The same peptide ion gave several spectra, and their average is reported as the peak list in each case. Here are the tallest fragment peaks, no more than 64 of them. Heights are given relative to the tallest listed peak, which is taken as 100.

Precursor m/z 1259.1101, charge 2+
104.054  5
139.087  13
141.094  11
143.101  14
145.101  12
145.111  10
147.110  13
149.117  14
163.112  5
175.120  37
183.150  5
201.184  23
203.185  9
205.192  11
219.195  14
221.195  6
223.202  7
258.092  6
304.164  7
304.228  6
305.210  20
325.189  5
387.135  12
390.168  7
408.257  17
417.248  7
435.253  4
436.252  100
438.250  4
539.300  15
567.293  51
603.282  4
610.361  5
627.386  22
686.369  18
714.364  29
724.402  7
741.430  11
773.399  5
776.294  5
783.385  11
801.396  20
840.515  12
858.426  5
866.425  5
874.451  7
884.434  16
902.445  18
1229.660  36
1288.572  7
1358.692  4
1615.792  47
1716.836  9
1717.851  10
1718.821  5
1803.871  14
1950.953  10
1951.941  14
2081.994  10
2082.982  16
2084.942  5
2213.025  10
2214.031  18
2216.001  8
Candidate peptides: {"(itraq8)-MMFSTPC(cam)EPYEVNPILER": 0.99}
Share of listed intensity explained: 72%
Species: Escherichia coli
Residues the ladder does not order: P6-C7, P9-V12, P14-I15
Fragment annotation: imm. M (104.054); y1 (175.120); internal PC(cam) (258.092); y2 (304.164); whole tag (305.210); internal NPI (325.189); internal PC(cam)E (387.135); internal EPY (390.168); a1 (408.257); y3 (417.248); b1 (436.252); a2 (539.300); b2 (567.293); internal PYEVN (603.282); y5-NH3 (610.361); y5 (627.386); a3 (686.369); b3 (714.364); y6-NH3 (724.402); y6 (741.430); a4 (773.399); internal PC(cam)EPYE (776.294); b4-H2O (783.385); b4 (801.396); a5 (874.451); b5-H2O (884.434); b5 (902.445); y10 (1229.660); b8 (1288.572); y11 (1358.692); y13 (1615.792); y14 (1716.836); y14+i (1717.851); y15 (1803.871); y16 (1950.953); y16+i (1951.941); y17 (2081.994); b15-H2O (2082.982)

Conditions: The sample material stems from Escherichia coli. Fragmentation: HCD.